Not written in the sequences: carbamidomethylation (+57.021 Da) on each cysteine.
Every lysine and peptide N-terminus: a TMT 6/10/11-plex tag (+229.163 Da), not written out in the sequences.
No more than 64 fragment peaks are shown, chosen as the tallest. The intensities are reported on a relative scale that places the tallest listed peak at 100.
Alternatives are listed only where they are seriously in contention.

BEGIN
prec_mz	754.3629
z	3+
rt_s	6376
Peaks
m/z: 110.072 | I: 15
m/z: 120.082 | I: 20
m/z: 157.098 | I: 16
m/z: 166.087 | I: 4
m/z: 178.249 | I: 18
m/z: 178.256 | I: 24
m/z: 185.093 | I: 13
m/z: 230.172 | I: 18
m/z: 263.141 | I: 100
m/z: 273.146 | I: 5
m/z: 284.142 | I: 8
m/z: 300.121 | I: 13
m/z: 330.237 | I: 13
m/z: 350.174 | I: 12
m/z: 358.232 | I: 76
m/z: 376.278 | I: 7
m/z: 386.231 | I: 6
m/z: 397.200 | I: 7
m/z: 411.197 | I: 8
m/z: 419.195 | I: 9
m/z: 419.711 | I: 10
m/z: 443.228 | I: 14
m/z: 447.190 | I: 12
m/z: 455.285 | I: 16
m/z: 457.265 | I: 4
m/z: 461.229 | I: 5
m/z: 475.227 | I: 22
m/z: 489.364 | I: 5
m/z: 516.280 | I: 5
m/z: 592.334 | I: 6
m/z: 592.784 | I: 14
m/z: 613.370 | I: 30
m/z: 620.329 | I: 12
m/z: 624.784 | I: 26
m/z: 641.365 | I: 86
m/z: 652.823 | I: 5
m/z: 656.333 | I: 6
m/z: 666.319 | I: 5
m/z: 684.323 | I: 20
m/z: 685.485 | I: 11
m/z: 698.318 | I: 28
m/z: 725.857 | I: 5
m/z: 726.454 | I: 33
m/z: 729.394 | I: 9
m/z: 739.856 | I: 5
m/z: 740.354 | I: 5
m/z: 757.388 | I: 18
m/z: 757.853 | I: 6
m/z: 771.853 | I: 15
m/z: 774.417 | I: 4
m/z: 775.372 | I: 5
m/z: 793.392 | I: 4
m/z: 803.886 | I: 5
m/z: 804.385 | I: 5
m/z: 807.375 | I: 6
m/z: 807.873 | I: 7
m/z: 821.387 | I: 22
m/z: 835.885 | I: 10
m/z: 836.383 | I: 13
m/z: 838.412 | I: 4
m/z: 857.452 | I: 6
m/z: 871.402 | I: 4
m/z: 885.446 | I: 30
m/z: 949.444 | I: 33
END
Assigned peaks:
mz,ion
110.072,Imm-H
120.082,Imm-F
166.087,y1
230.172,intact tag
263.141,y2
300.121,PSD internal
350.174,y3
411.197,b5++
447.190,PSDF internal
457.265,b3-CH4SO
475.227,b6++
620.329,b4-CH4SO
624.784,b9++
656.333,a4
666.319,b4-H2O
684.323,b4
698.318,b10++
757.388,b5-CH4SO
771.853,b11++
793.392,a5
807.375,b12++
807.873,b12++ 13C
821.387,b5
835.885,b13++
836.383,b13++ 13C
871.402,b14++
885.446,b6-CH4SO
949.444,b6
Sequence: GM[Oxidation]SYHQPSDFFAGAAVSPF, confident
Modifications: oxidation on M2
Formula: C101[13C]4H146N23[15N]O30S
Theoretical neutral mass: 2260.0462 Da
Matched intensity: 49%
Backbone bonds with an ion: 12 of 18
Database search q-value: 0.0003
Protein match: Methylenetetrahydrofolate reductase (Dhaf_0077, B8FY41)
Position in protein: 153-171
Precursor neutral mass: 2260.067 Da
Cleavage: one end was not made by the enzyme

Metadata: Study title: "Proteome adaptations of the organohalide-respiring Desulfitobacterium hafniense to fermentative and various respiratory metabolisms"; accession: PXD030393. In terms of species, the sample is from Desulfitobacterium hafniense DCB-2. Conditions of this sample: strain: DCB-2; material: cells; extract: OFF-Gel peptide fraction; fraction: 04. Enzyme used for proteolysis: trypsin. These are HCD spectra acquired on Orbitrap Fusion Lumos.